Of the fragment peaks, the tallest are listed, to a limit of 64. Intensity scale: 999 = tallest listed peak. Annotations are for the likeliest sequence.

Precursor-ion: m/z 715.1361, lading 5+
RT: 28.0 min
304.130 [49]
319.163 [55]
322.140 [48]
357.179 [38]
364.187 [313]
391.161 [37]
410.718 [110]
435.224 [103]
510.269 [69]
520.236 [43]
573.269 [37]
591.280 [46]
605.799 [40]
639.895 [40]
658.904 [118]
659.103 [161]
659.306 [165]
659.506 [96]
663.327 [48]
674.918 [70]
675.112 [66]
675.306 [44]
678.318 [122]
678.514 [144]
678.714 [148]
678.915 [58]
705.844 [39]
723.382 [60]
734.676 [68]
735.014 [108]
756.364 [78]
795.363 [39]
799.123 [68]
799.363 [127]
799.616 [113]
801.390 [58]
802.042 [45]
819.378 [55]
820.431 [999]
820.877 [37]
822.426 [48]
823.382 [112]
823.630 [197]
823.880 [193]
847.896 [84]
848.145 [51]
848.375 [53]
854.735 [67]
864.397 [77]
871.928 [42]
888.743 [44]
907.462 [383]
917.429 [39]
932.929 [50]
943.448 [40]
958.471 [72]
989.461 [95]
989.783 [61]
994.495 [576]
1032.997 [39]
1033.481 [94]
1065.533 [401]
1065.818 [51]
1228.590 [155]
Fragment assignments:
* 663.33 = y10++
* 756.36 = y11++ +W
* 820.88 = y12++ +E
* 864.40 = y13++ +S
* 932.93 = y14++ +H
* 989.46 = y15++ +I
* 1033.00 = y16++ +S
* 734.68 = y17+++ +H
* 801.39 = y19+++ +SL
* 854.74 = y20+++ +C(+57.02)
* 917.43 = y22+++ +ST
* 658.90 = y27^5
* 678.32 = y28^5 +P
* 822.43 = b8
* 659.10 = y27^5 13C
* 659.31 = y27^5 13C2
* 659.51 = y27^5 13C3
* 678.51 = y28^5 13C
* 678.71 = y28^5 13C2
* 678.92 = y28^5 13C3
* 735.01 = y17+++ 13C
Matches:
  LAPPPMSQSTC(+57.02)SLHSIHSEWQERPLC(+57.02)EHTR - high, 90%
Modifications: carbamidomethylation on C11 and carbamidomethylation on C26 | Formula: C151H235N47O48S3 | Calculated mass: 3570.6555 Da | Precursor mass error: -3.2 ppm | Explained intensity: 25% | Protein match: Protein ITPRID2 (ITPRID2, P28290) | Location: 834-863 | Species: Homo sapiens | Precursor neutral mass: 3570.644 Da | Residues whose order the peaks leave open: L1-A2, P4-Q8, S9-T10, S12-L13, Q21-R30

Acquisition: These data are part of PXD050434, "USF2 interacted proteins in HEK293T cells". Species of origin: Homo sapiens. Conditions of this sample: strain: HEK293T; material: cells; genotype: overexpression of GFP-USF2; treatment: GFP-Trap pull-down (bait GFP-USF2); extract: GFP-Trap eluate. The protease here was trypsin. Acquired on Orbitrap Exploris 240 with HCD.